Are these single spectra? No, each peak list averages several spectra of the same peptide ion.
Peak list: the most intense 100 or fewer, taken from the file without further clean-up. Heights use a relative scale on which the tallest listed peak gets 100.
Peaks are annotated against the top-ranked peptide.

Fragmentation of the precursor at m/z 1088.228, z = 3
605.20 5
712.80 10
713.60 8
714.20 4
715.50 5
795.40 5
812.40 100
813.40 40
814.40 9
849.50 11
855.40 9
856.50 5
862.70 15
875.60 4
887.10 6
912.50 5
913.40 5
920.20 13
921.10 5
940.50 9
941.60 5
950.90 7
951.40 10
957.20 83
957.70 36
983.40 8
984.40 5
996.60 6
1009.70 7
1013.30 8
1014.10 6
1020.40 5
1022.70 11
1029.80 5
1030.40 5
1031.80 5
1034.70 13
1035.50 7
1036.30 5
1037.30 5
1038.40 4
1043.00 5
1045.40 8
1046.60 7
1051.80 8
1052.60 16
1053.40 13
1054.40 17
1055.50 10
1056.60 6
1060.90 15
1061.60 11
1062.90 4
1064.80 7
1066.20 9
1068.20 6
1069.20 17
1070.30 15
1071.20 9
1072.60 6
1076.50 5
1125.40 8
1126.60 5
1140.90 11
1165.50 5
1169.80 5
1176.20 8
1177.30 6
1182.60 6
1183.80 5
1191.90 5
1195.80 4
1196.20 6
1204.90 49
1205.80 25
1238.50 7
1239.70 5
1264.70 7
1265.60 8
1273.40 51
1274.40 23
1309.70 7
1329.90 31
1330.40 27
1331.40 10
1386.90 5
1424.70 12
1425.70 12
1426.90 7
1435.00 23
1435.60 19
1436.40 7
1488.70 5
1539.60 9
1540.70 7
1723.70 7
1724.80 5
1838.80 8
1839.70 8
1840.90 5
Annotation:
m/z 812.40: y7
m/z 957.20: y27^3
m/z 1273.40: y24^2
m/z 1204.90: y23^2
m/z 813.40: y7 13C
m/z 1329.90: y25^2
m/z 1435.00: y27^2
m/z 1054.40: y9 or b11
m/z 862.70: y15^2 or b18^2
m/z 920.20: y16^2 or b19^2
m/z 1424.70: y12 or b15
m/z 1140.90: y21^2
m/z 712.80: b15^2 or y12^2
m/z 855.40: b8
m/z 1539.60: y13 or b16
m/z 940.50: y8
m/z 1176.20: y22^2
m/z 983.40: b10
m/z 1309.70: b14
m/z 1182.60: y10
m/z 912.50: b9
m/z 856.50: b8 13C
m/z 941.60: y8 13C
m/z 795.40: y7-NH3
m/z 605.20: b6
Candidate: Q(pyro)SPVPILHGAAALADDLADELQNKPPNSEIR 99%
Modifications: cyclisation to pyroglutamate on Q1; Calculated monoisotopic mass: 3261.6630 Da; Cleavages seen: 10 of 30; From protein: MAGUK p55 subfamily member 7 (Mpp7, Q5U2Y3); Protein's organism: Rattus norvegicus; Residues whose order the peaks leave open: Q1-V4, P5-I6, A11-A14, D15-L21, Q22-N23, P25-R31

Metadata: Sample species: Rattus norvegicus. The technique used to fragment the peptides was CID. Expect fragment mass errors of up to 0.5 m/z.